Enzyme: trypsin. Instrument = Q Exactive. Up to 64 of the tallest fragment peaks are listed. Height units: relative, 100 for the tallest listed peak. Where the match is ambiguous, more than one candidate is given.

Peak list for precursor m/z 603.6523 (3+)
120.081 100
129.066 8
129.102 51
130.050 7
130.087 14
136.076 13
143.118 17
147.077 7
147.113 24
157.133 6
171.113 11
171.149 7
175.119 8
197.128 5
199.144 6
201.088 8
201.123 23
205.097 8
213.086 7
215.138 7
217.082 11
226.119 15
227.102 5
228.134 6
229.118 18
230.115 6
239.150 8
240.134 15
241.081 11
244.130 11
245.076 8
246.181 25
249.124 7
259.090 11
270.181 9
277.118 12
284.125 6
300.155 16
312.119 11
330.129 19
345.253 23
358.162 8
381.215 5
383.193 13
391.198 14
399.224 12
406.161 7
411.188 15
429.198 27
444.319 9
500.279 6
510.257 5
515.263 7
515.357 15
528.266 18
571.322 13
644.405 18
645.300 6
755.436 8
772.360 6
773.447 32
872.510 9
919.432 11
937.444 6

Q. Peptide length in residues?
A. Length: 16 residues.

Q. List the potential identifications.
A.
#1 QKFEEFGAVEEAVVVK (0.99)

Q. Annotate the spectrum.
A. 120.081 -> b2-H2O^2+ | 129.102 -> y1-H2O | 130.087 -> y1-NH3 | 147.113 -> y1 | 228.134 -> int GAV | 239.150 -> b2-H2O | 240.134 -> b2-NH3 | 246.181 -> y2 | 270.181 -> int AVV | 300.155 -> int AVE | 312.119 -> int EEA-H2O | 330.129 -> int EEA | 345.253 -> y3 | 358.162 -> int VEE | 399.224 -> int EAVV | 406.161 -> int FEE | 429.198 -> int AVEE | 444.319 -> y4 | 515.263 -> b4-H2O | 515.357 -> y5 | 644.405 -> y6 | 755.436 -> y7-H2O | 773.447 -> y7 | 872.510 -> y8 | 919.432 -> b8-H2O | 937.444 -> b8